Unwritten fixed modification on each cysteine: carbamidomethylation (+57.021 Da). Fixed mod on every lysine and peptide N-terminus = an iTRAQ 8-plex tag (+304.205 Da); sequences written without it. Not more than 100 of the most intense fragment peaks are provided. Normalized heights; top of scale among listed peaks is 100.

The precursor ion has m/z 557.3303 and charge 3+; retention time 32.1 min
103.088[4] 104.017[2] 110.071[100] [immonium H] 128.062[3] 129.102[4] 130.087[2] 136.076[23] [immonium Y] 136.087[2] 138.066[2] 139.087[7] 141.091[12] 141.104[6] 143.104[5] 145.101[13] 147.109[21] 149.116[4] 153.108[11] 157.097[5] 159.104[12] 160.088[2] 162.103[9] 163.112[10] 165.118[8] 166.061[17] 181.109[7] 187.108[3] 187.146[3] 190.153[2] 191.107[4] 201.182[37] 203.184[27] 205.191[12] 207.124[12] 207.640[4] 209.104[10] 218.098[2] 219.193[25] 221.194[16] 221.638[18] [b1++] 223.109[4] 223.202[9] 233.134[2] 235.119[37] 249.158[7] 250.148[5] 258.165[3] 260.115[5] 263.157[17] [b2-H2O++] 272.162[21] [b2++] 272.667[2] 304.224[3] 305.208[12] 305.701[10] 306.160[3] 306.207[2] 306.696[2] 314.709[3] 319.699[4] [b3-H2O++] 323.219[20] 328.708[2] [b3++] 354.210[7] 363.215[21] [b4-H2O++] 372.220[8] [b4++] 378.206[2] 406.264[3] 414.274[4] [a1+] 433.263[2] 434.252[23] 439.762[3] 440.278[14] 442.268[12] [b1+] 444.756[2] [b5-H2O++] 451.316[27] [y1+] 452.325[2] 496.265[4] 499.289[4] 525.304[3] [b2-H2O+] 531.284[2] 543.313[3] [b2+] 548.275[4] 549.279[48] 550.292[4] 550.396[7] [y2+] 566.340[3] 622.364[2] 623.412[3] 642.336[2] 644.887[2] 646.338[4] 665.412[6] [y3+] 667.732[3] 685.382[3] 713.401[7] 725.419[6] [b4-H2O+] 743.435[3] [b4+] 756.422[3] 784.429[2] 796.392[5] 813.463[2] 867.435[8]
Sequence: HTLSYVDVK (95%)
Modifications: only the fixed ones
Elemental formula: C62[13C]14H124N18[15N]2O21
Monoisotopic mass: 1668.9660 Da
Cleavages seen: 7 of 8
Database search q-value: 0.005
Measured neutral mass: 1668.969 Da
Residues the ladder does not order: Y5-V6

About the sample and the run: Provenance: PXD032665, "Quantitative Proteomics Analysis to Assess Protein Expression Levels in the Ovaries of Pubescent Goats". Sample: Capra hircus. Recorded for this sample: strain: Anhui white goat; material: ovary; itraq mix: prepubertal and pubertal ovaries. Cleavage enzyme: trypsin. The data come from Q Exactive HF.